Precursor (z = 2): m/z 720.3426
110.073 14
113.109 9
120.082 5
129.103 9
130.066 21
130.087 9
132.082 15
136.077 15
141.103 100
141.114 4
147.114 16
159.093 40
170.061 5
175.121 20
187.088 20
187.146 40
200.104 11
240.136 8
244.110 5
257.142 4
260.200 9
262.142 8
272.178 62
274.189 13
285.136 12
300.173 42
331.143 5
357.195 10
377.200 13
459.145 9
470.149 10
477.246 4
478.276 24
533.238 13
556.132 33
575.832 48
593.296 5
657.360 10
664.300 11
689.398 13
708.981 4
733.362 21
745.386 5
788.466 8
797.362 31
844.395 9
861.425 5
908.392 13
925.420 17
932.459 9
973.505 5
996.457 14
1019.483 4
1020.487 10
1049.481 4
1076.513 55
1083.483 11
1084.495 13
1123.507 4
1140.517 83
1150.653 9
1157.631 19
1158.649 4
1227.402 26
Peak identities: 147.114 y1; 260.200 y2; 478.276 y4; 593.296 y5; 797.362 y7; 925.420 y8; 996.457 y9; 1083.483 y10; 1140.517 y11; 300.173 b2; 357.195 b3; 129.103 y1-H2O; 130.087 y1-NH3; 733.362 y7-CH4SO; 861.425 y8-CH4SO; 908.392 y8-NH3; 932.459 y9-CH4SO; 533.238 y10-H2O++; 1076.513 y11-CH4SO; 272.178 a2; 331.143 int WGS; 159.093 immonium W; 1084.495 y10 M+1
Sequences that fit: {"IWGSAQGM(+15.99)DSMLK": "firm, 98%"}
PTMs: oxidation on M8
Chemical formula: C61H98N16O20S2
Calculated monoisotopic mass: 1438.6585 Da
Error: +8.5 ppm
Protein match: Chromodomain Y-like protein (CDYL, Q9Y232)
Protein's organism: Homo sapiens
Order not shown by the fragments: I1-W2, G7-M8, S10-M11

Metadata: The specimen is from Homo sapiens. Protein digestion was performed with trypsin. Peptide fragmentation: HCD.